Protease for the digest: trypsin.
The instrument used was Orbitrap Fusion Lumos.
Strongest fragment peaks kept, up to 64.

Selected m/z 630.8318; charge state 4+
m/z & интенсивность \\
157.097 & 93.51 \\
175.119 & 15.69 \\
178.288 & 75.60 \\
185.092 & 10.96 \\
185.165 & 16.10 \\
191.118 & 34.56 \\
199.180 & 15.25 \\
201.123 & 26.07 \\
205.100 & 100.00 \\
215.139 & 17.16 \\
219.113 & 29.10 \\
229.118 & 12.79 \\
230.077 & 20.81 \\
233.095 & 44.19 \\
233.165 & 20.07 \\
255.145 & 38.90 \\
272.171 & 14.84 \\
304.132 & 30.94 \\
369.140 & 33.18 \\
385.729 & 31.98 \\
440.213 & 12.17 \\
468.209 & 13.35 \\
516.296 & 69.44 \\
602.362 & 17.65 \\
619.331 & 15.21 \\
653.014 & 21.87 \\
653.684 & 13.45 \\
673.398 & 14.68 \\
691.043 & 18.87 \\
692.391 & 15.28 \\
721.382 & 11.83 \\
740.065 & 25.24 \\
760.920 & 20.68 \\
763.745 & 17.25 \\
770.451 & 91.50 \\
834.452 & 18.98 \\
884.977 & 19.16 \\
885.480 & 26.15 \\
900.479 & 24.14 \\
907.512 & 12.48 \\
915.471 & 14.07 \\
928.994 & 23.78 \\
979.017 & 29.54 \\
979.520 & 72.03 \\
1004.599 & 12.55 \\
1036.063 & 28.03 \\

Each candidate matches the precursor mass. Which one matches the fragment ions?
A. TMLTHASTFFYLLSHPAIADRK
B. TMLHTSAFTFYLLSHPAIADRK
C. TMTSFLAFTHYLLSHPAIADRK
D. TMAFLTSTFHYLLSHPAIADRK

Candidate D, TMAFLTSTFHYLLSHPAIADRK.

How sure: 0.99
Fragment ions: 602.362 is y5; 673.398 is y6; 770.451 is y7; 385.729 is y7++; 907.512 is y8; 692.391 is y12++; 760.920 is y13++; 834.452 is y14++; 884.977 is y15++; 619.331 is y16+++; 979.017 is y17++; 653.014 is y17+++; 233.095 is b2; 304.132 is b3; 205.100 is a2; 885.480 is y15++ isotope